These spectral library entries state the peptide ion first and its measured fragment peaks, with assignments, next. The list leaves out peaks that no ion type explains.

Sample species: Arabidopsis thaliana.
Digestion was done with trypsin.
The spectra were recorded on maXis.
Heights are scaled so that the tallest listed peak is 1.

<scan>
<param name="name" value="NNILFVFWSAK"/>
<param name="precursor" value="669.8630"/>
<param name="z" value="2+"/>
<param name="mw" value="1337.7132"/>
<productMz>229.091 305.184 314.182 325.150 342.175 491.261 638.332 737.393 884.463 997.552</productMz>
<ab>0.734 0.210 0.184 0.254 0.522 0.487 1.000 0.311 0.717 0.635</ab>
<label>"b2" "y3" "a3" "b3-NH3" "b3" "y4" "y5" "y6" "y7" "y8"</label>
</scan>
Confidence: firm